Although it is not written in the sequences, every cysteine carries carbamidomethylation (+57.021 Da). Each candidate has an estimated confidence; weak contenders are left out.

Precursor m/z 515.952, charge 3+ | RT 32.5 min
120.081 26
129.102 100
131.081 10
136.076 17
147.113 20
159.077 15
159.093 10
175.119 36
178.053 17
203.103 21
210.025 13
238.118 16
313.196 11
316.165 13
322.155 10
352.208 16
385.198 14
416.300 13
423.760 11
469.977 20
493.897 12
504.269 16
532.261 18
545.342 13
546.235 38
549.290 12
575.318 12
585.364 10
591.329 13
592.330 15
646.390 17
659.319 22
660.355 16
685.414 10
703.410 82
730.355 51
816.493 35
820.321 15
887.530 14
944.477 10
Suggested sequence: KEQCLALGTQ(deam)LRK [secure, 99%]
PTMs: deamidation on Q10
Share of listed intensity explained: 50%
Backbone bonds with an ion: 8 of 12
Source protein: Photosystem I reaction center subunit II (psaD, D1J785)
Protein's organism: Ectocarpus siliculosus
Neutral mass: 1544.834 Da
Peak assignments:
120.081 26 ?
129.102 100 y(1)-H2O
131.081 10 ?
136.076 17 ?
147.113 20 y(1)
159.077 15 ?
159.093 10 ?
175.119 36 ?
178.053 17 ?
203.103 21 ?
210.025 13 ?
238.118 16 ?
313.196 11 ?
316.165 13 ?
322.155 10 ?
352.208 16 y(6)++
385.198 14 ?
416.300 13 y(3)
423.760 11 ?
469.977 20 ?
493.897 12 ?
504.269 16 ?
532.261 18 ?
545.342 13 y(4)
546.235 38 b(4)
549.290 12 ?
575.318 12 ?
585.364 10 ?
591.329 13 ?
592.330 15 ?
646.390 17 y(5)
659.319 22 b(5)
660.355 16 ?
685.414 10 ?
703.410 82 y(6)
730.355 51 b(6)
816.493 35 y(7)
820.321 15 ?
887.530 14 y(8)
944.477 10 ?

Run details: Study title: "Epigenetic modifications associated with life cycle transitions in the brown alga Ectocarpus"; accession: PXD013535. Sample organism: Ectocarpus siliculosus. Recorded for this sample: strain: Ec32; material: histones from isolated nuclei; extract: acid-extracted histones, SDS-PAGE gel band, protease digest. Enzyme: trypsin. Acquired on Q Exactive HF-X with HCD.